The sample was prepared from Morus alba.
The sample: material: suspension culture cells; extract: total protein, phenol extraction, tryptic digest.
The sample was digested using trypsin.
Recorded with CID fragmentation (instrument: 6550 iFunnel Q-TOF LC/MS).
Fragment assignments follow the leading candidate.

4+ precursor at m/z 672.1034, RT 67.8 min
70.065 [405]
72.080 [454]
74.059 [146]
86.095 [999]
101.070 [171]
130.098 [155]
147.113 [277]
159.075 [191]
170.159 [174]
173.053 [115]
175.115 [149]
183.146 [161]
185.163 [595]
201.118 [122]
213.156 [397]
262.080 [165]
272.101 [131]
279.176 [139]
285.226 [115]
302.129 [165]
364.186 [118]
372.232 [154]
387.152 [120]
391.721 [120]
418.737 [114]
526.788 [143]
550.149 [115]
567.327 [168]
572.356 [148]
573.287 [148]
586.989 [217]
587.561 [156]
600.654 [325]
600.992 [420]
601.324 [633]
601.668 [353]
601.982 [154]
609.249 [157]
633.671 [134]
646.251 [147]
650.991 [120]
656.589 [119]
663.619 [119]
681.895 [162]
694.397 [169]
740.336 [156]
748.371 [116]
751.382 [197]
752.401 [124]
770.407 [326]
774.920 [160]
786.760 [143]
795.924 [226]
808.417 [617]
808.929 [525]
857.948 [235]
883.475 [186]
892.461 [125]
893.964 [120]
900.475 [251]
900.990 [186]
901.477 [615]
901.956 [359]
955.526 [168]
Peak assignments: no ion series assigned
Top hit: unassigned
Observed mass: 2684.384 Da